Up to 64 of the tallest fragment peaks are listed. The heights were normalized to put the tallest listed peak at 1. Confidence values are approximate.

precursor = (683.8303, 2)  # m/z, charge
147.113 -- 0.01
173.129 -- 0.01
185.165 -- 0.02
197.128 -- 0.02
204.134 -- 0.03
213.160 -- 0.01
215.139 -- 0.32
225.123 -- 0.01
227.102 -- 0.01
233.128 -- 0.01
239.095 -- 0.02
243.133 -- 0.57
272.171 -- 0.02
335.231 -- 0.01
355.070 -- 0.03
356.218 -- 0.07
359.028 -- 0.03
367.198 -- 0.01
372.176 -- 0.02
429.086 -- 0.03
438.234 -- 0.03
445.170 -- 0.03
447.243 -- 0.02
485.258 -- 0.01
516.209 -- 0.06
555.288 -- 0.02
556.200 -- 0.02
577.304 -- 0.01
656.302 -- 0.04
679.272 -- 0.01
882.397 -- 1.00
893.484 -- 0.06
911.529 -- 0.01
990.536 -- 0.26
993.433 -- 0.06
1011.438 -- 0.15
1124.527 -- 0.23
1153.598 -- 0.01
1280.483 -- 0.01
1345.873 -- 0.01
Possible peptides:
- LEIEPEW(+31.99)AYGK (90%)
Molecular formula: C63H91N13O21 | Calculated mass: 1365.6452 Da | Explained intensity: 81% | Source protein: Peptidyl-prolyl cis-trans isomerase FKBP3 (Fkbp3, Q62446) | Protein positions: 190-200 | Precursor neutral mass: 1365.646 Da | Order taken from the database: L1-E2, P5-E6
Fragment assignments: {"y1+ +K": 147.113, "y2+ +G": 204.134, "y3+ +Y": 367.198, "y4+ +A": 438.234, "y5+ +W(+31.99)": 656.302, "y7+ +PE": 882.397, "y8+ +E": 1011.438, "y9+ +I": 1124.527, "b2+ +LE": 243.133, "b3+ +I": 356.218, "b4+ +E": 485.258, "y8-H2O+": 993.433, "b2-H2O+": 225.123, "a2+": 215.139, "int(EP)": 227.102, "int(EIE)": 372.176, "int(PEW(+31.99))": 445.170, "int(PEW(+31.99)A)": 516.209, "int(PEW(+31.99)AY)": 679.272}

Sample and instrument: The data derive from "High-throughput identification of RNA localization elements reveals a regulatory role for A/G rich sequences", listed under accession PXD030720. The sample was prepared from Mus musculus. Recorded for this sample: material: RNA pull-down eluate from differentiated neuronal cell lysate; extract: desthiobiotinylated RNA affinity purification. The digesting enzyme was trypsin. Measurements were performed with Q Exactive HF as the instrument. Peaks come from MaxQuant's processed lists, in which most multiply charged fragments are given as 1+.